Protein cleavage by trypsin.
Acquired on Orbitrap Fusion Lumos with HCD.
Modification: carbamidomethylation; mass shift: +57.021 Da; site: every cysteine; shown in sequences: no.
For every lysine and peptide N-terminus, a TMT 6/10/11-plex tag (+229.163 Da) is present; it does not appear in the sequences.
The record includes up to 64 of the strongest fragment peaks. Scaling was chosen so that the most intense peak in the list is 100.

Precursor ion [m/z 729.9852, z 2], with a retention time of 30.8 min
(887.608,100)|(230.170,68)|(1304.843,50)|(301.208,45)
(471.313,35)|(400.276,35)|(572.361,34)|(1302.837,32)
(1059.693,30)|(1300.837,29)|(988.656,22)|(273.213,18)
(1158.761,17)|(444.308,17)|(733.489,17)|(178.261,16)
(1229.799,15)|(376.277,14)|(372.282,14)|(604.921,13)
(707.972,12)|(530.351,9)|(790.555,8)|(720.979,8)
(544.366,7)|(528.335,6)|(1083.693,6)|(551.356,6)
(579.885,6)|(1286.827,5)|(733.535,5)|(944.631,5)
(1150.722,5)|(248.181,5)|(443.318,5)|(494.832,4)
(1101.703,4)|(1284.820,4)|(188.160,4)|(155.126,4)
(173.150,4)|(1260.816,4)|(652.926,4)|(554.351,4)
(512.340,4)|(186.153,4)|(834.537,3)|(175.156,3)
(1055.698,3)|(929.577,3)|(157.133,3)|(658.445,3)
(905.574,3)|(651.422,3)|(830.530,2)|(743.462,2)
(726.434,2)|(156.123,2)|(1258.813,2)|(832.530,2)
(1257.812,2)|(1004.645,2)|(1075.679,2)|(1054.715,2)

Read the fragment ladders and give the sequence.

The precursor ion at m/z 729.9852 carries charge 2+, so its neutral mass is 1457.956 Da.

y ions in order from the C-terminus, measured from water plus a proton (19.018):
y1 376.277: +357.259 = K(+229.16)
y2 733.535: +357.258 = K(+229.16)
y3 790.555: +57.020 = G
y4 887.608: +97.053 = P
y5 988.656: +101.048 = T
y6 1059.693: +71.037 = A
y7 1158.761: +99.068 = V
What is left from the last y ion to MH+: 300.20 = A with the terminal +229.16

b ladder as read from the N-terminus, with a proton (1.007) as the base:
b1 301.208: +300.201 = A with the terminal +229.16
b2 400.276: +99.068 = V
b3 471.313: +71.037 = A
b4 572.361: +101.048 = T
b6 726.434: +154.073 = perhaps G + P (order unknown)
b7 1083.693: +357.259 = K(+229.16)
The whole peptide (MH+ - H2O) lies 357.26 above the last b ion, matching K(+229.16)

The peptide that matches is AVATPGKK, with a calculated mass of 1457.954 Da.

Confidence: 0.99
Assigned peaks: 376.277: y1; 733.535: y2; 790.555: y3; 887.608: y4; 444.308: y4++; 988.656: y5; 494.832: y5++; 1059.693: y6; 530.351: y6++; 1158.761: y7; 579.885: y7++; 301.208: b1; 400.276: b2; 471.313: b3; 572.361: b4; 726.434: b6; 1083.693: b7; 554.351: b4-H2O; 273.213: a1; 372.282: a2; 443.318: a3; 544.366: a4; 1055.698: a7; 720.979: p-H2O++; 512.340: internal PGK; 230.170: tag ion